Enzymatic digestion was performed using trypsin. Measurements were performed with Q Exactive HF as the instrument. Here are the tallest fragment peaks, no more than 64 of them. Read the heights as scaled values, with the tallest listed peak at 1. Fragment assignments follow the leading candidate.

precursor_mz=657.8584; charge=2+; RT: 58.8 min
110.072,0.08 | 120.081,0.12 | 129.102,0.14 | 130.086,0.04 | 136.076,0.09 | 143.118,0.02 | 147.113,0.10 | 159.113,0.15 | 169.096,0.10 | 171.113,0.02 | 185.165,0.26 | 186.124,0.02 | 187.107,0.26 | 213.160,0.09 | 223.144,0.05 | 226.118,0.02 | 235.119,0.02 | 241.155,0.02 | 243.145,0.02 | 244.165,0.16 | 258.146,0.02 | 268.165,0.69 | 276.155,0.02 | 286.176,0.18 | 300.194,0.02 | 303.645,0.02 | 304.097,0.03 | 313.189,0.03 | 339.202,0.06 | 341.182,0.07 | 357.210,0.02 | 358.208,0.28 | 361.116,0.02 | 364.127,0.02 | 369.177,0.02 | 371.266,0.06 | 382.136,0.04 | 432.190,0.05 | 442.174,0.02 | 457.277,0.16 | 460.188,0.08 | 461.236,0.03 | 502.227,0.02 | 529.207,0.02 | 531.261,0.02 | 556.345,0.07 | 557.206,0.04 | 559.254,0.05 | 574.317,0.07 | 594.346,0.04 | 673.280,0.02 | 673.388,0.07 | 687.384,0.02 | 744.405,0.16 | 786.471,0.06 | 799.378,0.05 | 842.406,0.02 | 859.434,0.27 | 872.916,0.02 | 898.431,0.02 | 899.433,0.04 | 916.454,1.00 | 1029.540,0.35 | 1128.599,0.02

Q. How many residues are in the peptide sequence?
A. 13 residues.

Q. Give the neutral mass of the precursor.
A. (m/z − 1.00728) × 2 = 1313.702 Da.

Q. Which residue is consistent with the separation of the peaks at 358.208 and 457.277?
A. Taking the difference yields 99.069, in agreement with valine (V), residue mass 99.068.

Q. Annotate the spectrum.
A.
916.45 y9
268.17 b3-H2O
1029.54 y10
358.21 y3
859.43 y8
185.17 internal VI-CO
187.11 b2
286.18 b3
244.17 y2
744.41 y7
457.28 y4
159.11 a2
129.10 y1-H2O
169.10 b2-H2O
147.11 y1
213.16 internal VI
556.35 y5
341.18 y3-NH3
899.43 y9-NH3
130.09 y1-NH3
313.19 internal VVN
304.10 internal N(+0.98)GM
687.38 y6
143.12 internal IG-CO
171.11 internal IG
1128.60 y11
361.12 internal GN(+0.98)GM
357.21 internal SVIG
842.41 y8-NH3

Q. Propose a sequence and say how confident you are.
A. VSVIGN(+0.98)GMVVNPK - secure, 99%

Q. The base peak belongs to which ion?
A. The ion y9 gives the peak at m/z 916.454; it corresponds to the last 9 residues (GNGMVVNPK), charge 1+.

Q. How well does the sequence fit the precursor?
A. Calculated m/z 657.8579 implies an error of +0.7 ppm.

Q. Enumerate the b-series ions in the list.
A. b2 and b3.